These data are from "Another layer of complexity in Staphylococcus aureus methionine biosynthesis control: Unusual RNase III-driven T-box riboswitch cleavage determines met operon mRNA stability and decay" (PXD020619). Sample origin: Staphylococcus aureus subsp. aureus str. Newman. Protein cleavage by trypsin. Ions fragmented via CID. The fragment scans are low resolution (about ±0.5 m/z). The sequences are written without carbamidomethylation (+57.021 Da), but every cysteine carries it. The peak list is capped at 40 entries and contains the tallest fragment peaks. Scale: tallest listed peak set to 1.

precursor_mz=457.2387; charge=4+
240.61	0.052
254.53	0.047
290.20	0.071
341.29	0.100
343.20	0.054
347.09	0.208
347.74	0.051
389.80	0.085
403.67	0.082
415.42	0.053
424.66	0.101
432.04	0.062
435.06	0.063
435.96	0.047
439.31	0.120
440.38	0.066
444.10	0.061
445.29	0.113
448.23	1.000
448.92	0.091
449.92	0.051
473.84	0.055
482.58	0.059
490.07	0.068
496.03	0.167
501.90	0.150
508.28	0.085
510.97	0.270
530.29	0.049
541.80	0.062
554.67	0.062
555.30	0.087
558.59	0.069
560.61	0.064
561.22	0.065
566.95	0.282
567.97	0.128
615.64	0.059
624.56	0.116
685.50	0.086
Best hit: [Delta:H(2)C(2)]-SKEHANIGTIGHVDHGK
Match probability: 0.80
Also possible: anything else, 0.20
Peak labels:
240.61	0.052 none
254.53	0.047 none
290.20	0.071 none
341.29	0.100 y3
343.20	0.054 a3
347.09	0.208 b6(2+) or y6(2+)
347.74	0.051 none
389.80	0.085 none
403.67	0.082 b7(2+)
415.42	0.053 none
424.66	0.101 none
432.04	0.062 none
435.06	0.063 none
435.96	0.047 none
439.31	0.120 none
440.38	0.066 none
444.10	0.061 none
445.29	0.113 none
448.23	1.000 none
448.92	0.091 none
449.92	0.051 none
473.84	0.055 none
482.58	0.059 none
490.07	0.068 none
496.03	0.167 none
501.90	0.150 y10-H2O(2+)
508.28	0.085 b4
510.97	0.270 y10(2+)
530.29	0.049 none
541.80	0.062 none
554.67	0.062 none
555.30	0.087 y5
558.59	0.069 none
560.61	0.064 none
561.22	0.065 none
566.95	0.282 none
567.97	0.128 none
615.64	0.059 none
624.56	0.116 y12(2+)
685.50	0.086 none